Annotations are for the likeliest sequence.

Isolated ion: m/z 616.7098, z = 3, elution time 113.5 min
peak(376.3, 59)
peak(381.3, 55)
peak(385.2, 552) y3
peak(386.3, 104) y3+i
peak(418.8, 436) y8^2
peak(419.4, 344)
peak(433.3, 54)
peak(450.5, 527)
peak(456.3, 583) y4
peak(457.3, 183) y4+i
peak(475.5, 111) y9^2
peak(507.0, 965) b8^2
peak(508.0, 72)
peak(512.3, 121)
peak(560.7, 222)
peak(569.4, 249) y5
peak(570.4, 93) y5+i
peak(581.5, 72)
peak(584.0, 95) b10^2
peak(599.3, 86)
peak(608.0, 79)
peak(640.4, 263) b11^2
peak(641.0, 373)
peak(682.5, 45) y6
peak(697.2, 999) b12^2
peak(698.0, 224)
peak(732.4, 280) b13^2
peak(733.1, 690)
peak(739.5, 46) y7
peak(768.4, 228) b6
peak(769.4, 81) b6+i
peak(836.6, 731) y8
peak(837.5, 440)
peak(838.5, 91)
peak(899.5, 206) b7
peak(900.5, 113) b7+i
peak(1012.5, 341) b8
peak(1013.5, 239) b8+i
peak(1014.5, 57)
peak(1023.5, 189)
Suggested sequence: [TMT6plex]-AAPLQ[Deamidated]GMLPGLLAPLR
Posterior probability: 90%
Other candidates: nothing close
Source protein: Collagen alpha-3(VI) chain (COL6A3, P12111); Species: Homo sapiens; Observed mass: 1847.108 Da

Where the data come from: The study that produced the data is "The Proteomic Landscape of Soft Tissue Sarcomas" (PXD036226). organism=Homo sapiens. Sample details: material: formalin-fixed paraffin-embedded tumour tissue; clinical group: soft tissue sarcoma; mixed: 10 sarcoma patient samples plus pooled reference; fraction: high-pH fraction 05. Enzyme: trypsin. Recorded with CID fragmentation (instrument: Orbitrap Fusion Lumos). Fragment tolerance: 0.5 m/z.